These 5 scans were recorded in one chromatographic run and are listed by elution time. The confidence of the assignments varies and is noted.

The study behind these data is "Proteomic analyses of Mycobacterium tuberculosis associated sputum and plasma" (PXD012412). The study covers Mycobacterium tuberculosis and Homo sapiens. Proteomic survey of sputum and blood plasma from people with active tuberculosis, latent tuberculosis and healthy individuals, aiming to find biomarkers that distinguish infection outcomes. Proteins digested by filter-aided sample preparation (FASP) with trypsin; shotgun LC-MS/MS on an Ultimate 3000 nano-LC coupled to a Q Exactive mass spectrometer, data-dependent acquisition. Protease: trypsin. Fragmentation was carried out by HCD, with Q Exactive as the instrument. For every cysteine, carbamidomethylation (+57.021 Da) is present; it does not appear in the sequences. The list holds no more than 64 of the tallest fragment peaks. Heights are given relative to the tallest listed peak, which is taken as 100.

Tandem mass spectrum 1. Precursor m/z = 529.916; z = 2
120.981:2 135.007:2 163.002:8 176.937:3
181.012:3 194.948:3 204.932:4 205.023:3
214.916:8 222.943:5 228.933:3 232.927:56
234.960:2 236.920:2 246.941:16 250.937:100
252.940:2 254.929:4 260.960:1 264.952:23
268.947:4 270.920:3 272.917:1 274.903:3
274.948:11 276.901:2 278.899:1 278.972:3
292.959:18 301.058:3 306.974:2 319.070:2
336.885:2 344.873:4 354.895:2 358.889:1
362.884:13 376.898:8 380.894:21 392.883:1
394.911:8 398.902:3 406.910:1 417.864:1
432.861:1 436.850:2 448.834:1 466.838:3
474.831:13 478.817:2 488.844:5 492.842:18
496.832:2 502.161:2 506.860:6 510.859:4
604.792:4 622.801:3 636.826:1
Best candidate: unknown
Measured neutral mass: 1057.817 Da

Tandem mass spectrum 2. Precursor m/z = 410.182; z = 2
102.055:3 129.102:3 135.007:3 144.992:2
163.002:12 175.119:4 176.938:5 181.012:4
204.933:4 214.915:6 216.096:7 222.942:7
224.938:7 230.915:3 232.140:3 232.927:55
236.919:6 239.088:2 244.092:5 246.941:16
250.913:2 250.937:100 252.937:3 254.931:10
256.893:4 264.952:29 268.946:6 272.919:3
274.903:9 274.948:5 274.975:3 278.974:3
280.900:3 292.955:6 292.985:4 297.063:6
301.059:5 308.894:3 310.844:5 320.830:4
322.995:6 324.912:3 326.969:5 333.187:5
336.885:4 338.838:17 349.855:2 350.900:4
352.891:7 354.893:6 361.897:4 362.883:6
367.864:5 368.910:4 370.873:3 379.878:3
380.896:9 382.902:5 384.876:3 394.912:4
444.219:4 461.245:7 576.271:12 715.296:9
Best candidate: NEDQTGR, 0.90
Calculated monoisotopic mass: 818.3519 Da; Intensity explained: 10%; Measured neutral mass: 818.349 Da
Fragment annotation: y5 576.271 | a2 216.096 | y4 461.245 | y3 333.187 | b2 244.092 | y1 175.119 | y4-NH3 444.219 | y2 232.140 | imm(E) 102.055

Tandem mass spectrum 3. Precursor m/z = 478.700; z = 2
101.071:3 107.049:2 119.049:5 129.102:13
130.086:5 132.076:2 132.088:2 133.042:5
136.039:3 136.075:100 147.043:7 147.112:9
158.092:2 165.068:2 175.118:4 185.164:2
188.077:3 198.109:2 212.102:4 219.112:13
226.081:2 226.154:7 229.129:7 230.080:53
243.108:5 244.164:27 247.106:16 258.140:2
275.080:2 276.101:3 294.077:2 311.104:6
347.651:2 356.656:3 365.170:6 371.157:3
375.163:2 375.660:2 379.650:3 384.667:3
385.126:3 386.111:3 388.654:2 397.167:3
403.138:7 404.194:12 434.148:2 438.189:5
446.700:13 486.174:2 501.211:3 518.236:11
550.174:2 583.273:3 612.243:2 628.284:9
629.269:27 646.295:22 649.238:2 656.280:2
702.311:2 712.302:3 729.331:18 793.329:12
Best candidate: YM[Oxidation]QNCPK, 0.99
Calculated monoisotopic mass: 955.3892 Da; Intensity explained: 67%; Measured neutral mass: 955.385 Da
Fragment annotation: imm(Y) 136.075 | y2 244.164 | y5-NH3 629.269 | y5 646.295 | y6-CH4SO 729.331 | b2-CH4SO 247.106 | precursor-CH4SO^2+ 446.700 | y1-H2O 129.102 | y3 404.194 | y6 793.329 | y4 518.236 | y1 147.112 | int QNC 403.138 | y2-H2O 226.154 | b2 311.104 | y6-CH4SO^2+ 365.170 | int QN 243.108 | imm(C(cam)) 133.042 | y1-NH3 130.086 | y4-NH3 501.211 | imm(Q) 101.071 | y6^2+ 397.167 | int M[Oxidation]Q 276.101 | int M[Oxidation]QNC 550.174 | int NC 275.080 | b5-CH4SO 649.238 | y6-NH3^2+ 388.654 | b3-CH4SO 375.163

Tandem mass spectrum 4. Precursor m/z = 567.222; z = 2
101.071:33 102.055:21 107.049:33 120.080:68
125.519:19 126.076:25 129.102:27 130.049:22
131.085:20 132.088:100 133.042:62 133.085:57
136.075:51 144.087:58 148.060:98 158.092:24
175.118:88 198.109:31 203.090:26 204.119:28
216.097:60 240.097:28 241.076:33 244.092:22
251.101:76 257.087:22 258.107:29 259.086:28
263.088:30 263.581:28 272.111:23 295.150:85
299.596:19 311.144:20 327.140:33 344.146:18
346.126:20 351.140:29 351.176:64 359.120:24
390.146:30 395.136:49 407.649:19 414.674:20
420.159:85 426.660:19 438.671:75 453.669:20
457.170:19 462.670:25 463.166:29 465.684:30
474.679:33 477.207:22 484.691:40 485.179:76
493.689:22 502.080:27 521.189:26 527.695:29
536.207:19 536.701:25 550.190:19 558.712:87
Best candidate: unidentified
Measured neutral mass: 1132.429 Da

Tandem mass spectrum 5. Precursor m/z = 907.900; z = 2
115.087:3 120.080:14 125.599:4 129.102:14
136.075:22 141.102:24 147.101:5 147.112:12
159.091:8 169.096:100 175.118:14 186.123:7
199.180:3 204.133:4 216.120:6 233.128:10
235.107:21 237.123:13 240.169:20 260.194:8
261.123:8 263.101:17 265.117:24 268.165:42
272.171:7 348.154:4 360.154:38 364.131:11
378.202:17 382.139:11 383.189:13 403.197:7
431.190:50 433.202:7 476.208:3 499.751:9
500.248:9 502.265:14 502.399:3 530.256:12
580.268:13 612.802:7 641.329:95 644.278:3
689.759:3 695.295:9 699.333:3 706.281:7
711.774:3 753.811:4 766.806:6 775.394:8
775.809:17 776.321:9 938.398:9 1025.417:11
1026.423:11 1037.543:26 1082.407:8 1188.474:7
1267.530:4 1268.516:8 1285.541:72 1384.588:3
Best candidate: DFPAVPYSGWDFNDGK, 0.99
Calculated monoisotopic mass: 1813.7948 Da; Intensity explained: 45%; Measured neutral mass: 1813.785 Da
Fragment annotation: y11 1285.541 | b4 431.190 | int PAV 268.165 | b3 360.154 | imm(Y) 136.075 | a2 235.107 | b2 263.101 | y1-H2O 129.102 | a5 502.265 | imm(F) 120.080 | y5 580.268 | y1 147.112 | b5 530.256 | y9 isotope 1026.423 | y9 1025.417 | y8 938.398 | y6 695.295 | imm(W) 159.091 | y11-NH3 1268.516 | a4 403.197 | y4 433.202 | int PYSGWD 706.281 | y2-H2O 186.123 | y11-H2O 1267.530 | y2 204.133 | int PYS 348.154